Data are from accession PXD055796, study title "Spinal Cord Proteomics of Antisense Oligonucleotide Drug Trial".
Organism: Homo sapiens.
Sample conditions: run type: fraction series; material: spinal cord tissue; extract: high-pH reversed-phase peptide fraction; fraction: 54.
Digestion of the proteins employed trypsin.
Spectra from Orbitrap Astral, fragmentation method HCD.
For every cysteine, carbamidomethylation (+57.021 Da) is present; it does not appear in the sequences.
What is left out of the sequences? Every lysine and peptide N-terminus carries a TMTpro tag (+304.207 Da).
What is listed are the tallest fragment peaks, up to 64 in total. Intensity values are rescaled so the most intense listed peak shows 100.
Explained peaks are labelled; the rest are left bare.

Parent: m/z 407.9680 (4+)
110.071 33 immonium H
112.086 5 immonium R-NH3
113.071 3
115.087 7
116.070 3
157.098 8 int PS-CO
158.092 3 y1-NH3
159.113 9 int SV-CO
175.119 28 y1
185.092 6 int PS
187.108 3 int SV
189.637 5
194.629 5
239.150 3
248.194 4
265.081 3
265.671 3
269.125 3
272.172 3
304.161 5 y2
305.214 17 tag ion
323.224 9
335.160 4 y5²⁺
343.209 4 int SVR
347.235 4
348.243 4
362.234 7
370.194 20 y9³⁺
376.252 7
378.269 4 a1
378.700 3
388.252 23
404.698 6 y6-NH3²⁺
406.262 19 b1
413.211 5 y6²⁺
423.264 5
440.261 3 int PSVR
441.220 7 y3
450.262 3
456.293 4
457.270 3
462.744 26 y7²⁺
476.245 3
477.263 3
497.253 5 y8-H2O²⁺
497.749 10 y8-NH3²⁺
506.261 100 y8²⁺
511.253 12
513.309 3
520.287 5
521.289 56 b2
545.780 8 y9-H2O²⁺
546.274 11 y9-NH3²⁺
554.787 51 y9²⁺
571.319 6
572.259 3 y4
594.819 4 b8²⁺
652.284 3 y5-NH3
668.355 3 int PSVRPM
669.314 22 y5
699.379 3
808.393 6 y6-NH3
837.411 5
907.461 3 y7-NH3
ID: TDPSVRPMHER - 99%
Molecular formula: C62[13C]7H114N20[15N]2O21S
Monoisotopic mass: 1627.8425 Da
Mass error: +0.2 ppm
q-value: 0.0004
Protein: OCIA domain-containing protein 1 (OCIAD1, Q9NX40)
Residues: 218-228
Observed mass: 1627.843 Da